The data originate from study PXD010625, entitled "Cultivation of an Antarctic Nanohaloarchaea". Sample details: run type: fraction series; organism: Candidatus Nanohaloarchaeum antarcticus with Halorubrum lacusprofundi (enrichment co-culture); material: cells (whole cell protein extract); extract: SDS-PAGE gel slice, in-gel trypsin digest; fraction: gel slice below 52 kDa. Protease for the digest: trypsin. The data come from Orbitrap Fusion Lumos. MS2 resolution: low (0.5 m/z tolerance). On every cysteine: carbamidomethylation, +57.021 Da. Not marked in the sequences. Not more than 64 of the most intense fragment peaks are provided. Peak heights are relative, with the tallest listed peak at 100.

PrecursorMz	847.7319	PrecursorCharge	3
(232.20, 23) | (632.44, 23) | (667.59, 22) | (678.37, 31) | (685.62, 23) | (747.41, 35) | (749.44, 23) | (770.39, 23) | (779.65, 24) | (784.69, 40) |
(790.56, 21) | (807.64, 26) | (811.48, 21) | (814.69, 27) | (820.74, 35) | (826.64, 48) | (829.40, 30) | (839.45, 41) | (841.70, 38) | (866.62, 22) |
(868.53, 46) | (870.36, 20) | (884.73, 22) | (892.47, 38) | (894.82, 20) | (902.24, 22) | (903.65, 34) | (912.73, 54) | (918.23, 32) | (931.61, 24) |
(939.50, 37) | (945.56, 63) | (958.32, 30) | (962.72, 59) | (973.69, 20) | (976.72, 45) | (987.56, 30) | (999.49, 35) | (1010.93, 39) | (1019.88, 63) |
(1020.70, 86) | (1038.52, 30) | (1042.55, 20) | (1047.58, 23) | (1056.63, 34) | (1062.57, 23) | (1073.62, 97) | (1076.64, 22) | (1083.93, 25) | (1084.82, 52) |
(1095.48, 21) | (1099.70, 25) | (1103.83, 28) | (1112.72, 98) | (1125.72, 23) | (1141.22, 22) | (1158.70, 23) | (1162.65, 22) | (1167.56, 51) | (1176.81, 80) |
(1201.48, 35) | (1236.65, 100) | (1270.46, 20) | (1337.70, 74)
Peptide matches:
1. (ac)-M(ox)QGQSQQQAYDRGITIFSPDGR (prob. 0.99)
Formula: C106H165N33O38S; Error: +1.0 ppm; Explained intensity: 25%; Bond coverage: 12 of 21; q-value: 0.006; Neutral mass: 2540.174 Da; Residues the ladder does not order: A9-Y10, D11-R12, G13-I14, T15-I16, F17-D20, G21-R22
Fragment ions: [(232.20, "y2"), (678.37, "y6"), (892.47, "y8"), (1062.57, "y10"), (667.59, "y12 2+"), (784.69, "y14 2+"), (912.73, "y16 2+"), (976.72, "y17 2+"), (1019.88, "y18 2+"), (1083.93, "y19 2+"), (1112.72, "y20 2+"), (1176.81, "y21 2+"), (841.70, "precursor-H2O 3+")]